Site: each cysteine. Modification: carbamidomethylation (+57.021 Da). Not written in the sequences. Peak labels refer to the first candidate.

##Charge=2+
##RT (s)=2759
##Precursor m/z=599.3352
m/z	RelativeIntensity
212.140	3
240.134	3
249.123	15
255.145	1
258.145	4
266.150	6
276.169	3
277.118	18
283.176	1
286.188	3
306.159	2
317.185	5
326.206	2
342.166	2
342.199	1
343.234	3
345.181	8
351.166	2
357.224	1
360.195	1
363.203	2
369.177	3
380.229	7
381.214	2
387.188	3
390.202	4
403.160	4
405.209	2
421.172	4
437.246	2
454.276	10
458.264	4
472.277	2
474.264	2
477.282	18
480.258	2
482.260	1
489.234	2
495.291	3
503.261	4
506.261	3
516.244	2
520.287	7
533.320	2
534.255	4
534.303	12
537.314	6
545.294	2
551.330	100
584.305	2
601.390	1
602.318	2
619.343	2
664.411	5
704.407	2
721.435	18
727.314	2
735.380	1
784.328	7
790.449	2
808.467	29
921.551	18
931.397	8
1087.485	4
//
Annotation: no assignments
Possible sequences: no confident match
Precursor neutral mass: 1196.656 Da

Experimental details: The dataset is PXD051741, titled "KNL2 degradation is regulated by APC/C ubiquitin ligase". The biological material was derived from Arabidopsis thaliana. Sample details: extract: IgG bead affinity purification, in-gel tryptic digest. Cleaved with trypsin. Tandem mass spectra were obtained on maXis.